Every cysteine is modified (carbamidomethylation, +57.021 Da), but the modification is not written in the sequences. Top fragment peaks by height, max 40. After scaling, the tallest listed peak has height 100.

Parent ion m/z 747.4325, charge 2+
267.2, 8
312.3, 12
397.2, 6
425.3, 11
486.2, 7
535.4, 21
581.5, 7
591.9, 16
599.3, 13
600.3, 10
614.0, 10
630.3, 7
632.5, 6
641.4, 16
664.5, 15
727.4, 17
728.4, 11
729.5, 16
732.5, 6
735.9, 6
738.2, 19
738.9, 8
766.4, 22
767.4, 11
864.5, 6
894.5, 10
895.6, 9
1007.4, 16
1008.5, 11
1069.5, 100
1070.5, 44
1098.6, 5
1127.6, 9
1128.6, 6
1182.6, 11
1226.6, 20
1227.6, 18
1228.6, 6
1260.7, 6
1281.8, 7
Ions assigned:
y(6): 630.3
y(11): 1069.5
y(11)++: 535.4
y(12) +L: 1182.6
y(12)++: 591.9
y(13) +V: 1281.8
y(13)++: 641.4
b(3) +IVV: 312.3
b(4) +L: 425.3
b(9): 864.5
b(13): 1260.7
y(13)-H2O++: 632.5
a(4): 397.2
y(11) M+1: 1070.5
Candidates, best first: {"IVVLPGDGIGPEISK": "good"}
Modifications: none
Calculated mass: 1492.8501 Da
Error: +0.2 ppm
Share of listed intensity explained: 48%
Backbone bonds with an ion: 5 of 14
Neutral mass: 1492.850 Da
Order not fixed by the main ion series: I1-V2, P5-I9, G10-I13, S14-K15

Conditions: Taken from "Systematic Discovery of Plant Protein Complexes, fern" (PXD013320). Sample source (organism): Ceratopteris richardii. Recorded for this sample: run type: fraction series; material: frond extract; extract: native extract, size exclusion chromatography. Proteins were subjected to digestion with trypsin. Data acquired on Orbitrap Fusion. Fragment masses are of low resolution, good to about 0.5 m/z.